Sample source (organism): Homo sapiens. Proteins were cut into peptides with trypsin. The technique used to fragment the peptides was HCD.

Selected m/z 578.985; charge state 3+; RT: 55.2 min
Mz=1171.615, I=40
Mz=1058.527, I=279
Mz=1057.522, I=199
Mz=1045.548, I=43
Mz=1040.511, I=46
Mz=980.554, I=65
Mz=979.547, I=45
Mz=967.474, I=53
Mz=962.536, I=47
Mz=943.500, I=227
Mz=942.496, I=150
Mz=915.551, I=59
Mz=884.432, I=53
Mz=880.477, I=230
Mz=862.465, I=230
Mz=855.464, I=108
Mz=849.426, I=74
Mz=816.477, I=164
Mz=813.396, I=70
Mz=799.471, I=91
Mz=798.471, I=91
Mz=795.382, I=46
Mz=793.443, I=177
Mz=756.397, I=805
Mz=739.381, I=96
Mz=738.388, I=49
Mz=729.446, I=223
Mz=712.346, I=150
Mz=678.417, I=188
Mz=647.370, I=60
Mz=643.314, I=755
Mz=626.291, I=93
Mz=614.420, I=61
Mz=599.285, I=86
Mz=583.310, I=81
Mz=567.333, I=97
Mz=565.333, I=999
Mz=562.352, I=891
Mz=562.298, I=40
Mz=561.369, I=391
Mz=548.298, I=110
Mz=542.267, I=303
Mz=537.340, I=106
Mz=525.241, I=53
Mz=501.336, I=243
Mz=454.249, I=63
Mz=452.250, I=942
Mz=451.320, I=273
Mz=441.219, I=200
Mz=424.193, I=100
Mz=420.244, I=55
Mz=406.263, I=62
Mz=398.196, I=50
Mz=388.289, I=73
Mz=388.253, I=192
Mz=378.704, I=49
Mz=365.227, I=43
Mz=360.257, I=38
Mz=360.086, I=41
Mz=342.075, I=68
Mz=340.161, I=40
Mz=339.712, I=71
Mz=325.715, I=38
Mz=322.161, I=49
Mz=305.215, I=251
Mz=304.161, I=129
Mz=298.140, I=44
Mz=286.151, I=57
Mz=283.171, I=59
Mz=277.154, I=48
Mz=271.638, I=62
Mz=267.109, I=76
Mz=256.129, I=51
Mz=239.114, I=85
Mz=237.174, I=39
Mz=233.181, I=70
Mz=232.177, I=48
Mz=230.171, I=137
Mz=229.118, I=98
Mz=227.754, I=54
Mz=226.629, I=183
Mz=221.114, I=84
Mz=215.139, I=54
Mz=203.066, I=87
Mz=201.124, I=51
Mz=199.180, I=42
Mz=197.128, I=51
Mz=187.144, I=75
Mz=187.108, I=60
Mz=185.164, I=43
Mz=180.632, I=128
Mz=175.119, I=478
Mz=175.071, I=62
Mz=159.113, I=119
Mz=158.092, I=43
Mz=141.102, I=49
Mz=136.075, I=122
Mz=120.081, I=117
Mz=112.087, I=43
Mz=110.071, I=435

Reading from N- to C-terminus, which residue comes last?
Arginine, i.e. R.

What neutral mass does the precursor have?
1733.933 Da. Working: subtract the proton mass 1.00728 from the m/z, then multiply by 3.

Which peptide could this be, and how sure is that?
[TMTpro]-M[Oxidation]LLDSVLTTHER
Confidence: 0.99

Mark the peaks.
b2 565.333 | b1 452.250 | y6 756.397 | y5 643.314 | y1 175.119 | Imm-H 110.071 | y4 542.267 | whole tag 305.215 | b2-CH4SO 501.336 | b5-H2O 862.465 | b5 880.477 | b4-CH4SO 729.446 | y3 441.219 | y9 1057.522 | b3 678.417 | b4 793.443 | b5-CH4SO 816.477 | y8 942.496 | y2 304.161 | internal SV-CO 159.113 | y7 855.464 | a2 537.340 | y3-NH3 424.193 | internal LD 229.118 | y5-NH3 626.291 | internal DS 203.066 | internal TH 239.114 | y3 2+ 221.114 | internal HE 267.109 | internal LT-CO 187.144 | y4 2+ 271.638 | internal DS-CO 175.071 | b3-CH4SO 614.420 | internal SV 187.108 | b6-CH4SO 915.551 | y2-H2O 286.151 | internal LT 215.139 | y4-NH3 525.241 | internal LD-CO 201.124 | internal LT-H2O 197.128 | y6-H2O 738.388 | y6 2+ 378.704 | y5 2+ 322.161 | b6 979.547 | y1-NH3 158.092 | Imm-R-NH3 112.087 | internal TTH 340.161

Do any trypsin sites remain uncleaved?
Missed cleavages: none.

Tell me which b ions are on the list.
b1, b2, b3, b4, b5 and b6.